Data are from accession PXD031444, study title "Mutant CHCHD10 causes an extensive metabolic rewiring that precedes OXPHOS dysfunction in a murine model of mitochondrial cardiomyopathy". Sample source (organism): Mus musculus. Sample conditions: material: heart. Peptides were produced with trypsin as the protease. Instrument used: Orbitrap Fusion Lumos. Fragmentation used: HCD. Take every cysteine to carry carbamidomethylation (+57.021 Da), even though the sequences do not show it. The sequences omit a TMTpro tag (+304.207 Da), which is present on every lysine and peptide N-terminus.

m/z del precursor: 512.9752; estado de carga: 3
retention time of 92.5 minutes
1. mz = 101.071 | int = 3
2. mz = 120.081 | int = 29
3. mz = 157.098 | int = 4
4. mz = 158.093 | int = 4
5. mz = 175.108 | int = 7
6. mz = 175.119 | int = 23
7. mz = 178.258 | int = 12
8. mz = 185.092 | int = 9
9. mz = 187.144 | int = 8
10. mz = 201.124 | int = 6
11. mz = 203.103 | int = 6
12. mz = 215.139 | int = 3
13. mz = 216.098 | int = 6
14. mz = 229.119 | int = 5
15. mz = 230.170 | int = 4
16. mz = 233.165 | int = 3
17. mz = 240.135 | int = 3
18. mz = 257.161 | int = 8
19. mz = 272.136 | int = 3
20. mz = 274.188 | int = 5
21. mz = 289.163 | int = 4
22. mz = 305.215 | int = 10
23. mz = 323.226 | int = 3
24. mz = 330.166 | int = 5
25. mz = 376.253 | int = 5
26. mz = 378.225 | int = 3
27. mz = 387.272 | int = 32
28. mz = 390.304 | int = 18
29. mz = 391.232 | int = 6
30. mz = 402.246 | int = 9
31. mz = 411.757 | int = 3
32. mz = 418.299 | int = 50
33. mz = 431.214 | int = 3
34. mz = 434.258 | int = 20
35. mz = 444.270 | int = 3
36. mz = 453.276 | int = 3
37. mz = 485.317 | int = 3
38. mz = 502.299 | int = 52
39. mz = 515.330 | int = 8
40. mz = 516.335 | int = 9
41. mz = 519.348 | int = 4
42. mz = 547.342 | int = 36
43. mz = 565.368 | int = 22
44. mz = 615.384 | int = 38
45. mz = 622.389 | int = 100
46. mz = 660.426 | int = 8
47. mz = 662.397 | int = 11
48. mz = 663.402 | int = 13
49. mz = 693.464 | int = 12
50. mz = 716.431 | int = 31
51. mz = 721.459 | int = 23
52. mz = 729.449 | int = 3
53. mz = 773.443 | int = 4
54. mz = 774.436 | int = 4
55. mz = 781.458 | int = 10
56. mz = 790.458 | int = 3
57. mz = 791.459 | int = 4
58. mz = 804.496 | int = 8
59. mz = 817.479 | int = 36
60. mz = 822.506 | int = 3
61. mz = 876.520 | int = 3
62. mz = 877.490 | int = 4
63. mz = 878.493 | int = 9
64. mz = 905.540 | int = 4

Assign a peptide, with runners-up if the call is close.
1) ELISQFLLNR - high, 99%

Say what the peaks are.
175.119 [y1] | 289.163 [y2] | 402.246 [y3] | 515.330 [y4] | 662.397 [y5] | 790.458 [y6] | 877.490 [y7] | 434.258 [b1] | 547.342 [b2] | 660.426 [b3] | 158.093 [y1-NH3] | 272.136 [y2-NH3] | 729.449 [b4-H2O] | 519.348 [a2] | 101.071 [immonium Q] | 120.081 [immonium F] | 305.215 [intact tag]
Probable second peptide in the scan: IFGVTTLDIVR, 3+, precursor 513.31. Ions: 274.188 [y2] | 387.272 [y3] | 502.299 [y4] | 565.368 [b2] | 615.384 [y5] | 622.389 [b3] | 716.431 [y6] | 721.459 [b4] | 817.479 [y7] | 822.506 [b5]